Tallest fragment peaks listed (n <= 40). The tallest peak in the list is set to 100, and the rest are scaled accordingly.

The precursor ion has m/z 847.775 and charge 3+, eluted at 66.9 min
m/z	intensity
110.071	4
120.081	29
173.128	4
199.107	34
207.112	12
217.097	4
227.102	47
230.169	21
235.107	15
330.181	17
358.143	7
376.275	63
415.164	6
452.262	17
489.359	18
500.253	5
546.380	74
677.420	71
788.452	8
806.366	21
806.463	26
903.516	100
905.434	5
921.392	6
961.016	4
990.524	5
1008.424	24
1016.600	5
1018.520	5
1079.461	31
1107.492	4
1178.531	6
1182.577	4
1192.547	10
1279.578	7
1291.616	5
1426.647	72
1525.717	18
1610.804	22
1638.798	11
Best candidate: FSIASDYRLEEDVLPEMGIK(tmt) (prob. 99%)
Mods: a TMT 6/10/11-plex tag on K20
Calculated mass: 2540.3035 Da
Intensity explained: 83%
Cleavages seen: 11 of 19
Measured neutral mass: 2540.303 Da
Fragment matches:
120.081: immonium F
199.107: internal PE-CO
207.112: a2+
217.097: b2-H2O+
227.102: internal PE
230.169: tag ion
235.107: b2+
330.181: b3-H2O+
358.143: internal PEM
376.275: y1+
415.164: internal PEMG
452.262: y6++
489.359: y2+
546.380: y3+
677.420: y4+
788.452: y5-H2O+
806.463: y5+
903.516: y6+
961.016: y14++
1016.600: y7+
1182.577: b10+
1426.647: b12+
1525.717: b13+
1610.804: a14+
1638.798: b14+

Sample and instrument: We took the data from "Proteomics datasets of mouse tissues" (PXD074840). Material from Mus musculus was analysed. The sample: strain: C57BL/6N; sex: male and female mixed in TMT set. Protease for the digest: trypsin. Fragmentation was carried out by HCD, with Orbitrap Exploris 240 as the instrument.